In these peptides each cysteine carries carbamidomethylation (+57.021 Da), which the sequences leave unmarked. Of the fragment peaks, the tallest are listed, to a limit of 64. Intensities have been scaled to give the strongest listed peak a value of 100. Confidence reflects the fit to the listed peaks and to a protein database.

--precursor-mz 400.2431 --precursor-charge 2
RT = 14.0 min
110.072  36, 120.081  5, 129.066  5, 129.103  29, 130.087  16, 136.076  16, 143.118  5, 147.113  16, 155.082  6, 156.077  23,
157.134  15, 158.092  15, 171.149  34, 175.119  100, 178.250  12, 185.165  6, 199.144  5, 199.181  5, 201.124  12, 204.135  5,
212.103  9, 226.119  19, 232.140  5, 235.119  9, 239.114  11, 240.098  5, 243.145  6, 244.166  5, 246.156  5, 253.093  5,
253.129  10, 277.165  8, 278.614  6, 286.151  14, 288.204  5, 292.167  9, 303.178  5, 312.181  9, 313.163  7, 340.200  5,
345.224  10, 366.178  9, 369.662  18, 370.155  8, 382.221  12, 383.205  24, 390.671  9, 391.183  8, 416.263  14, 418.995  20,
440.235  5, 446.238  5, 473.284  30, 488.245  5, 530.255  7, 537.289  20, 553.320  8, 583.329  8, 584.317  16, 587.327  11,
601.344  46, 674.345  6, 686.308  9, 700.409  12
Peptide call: VVQGAGLR - 99%
Molecular formula: C34H62N12O10
Mass error: +0.6 ppm
Share of listed intensity explained: 34%
Cleavages seen: 7 of 7
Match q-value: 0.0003
Neutral mass: 798.472 Da
Order not shown by the fragments: none
Peaks accounted for: 158.092 [y(1)-NH3]; 171.149 [a(2)]; 175.119 [y(1)]; 199.144 [b(2)]; 288.204 [y(2)]; 345.224 [y(3)]; 416.263 [y(4)]; 473.284 [y(5)]; 584.317 [y(6)-NH3]; 601.344 [y(6)]; 700.409 [y(7)]

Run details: Biological source: Moorella thermoacetica ATCC 39073. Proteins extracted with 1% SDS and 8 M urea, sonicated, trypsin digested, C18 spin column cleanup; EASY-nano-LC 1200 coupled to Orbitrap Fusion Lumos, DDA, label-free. Conditions of this sample: strain: ATCC 39073. The enzyme used for digestion was trypsin. The fragmentation method was HCD, and the measurements were made on Orbitrap Fusion Lumos.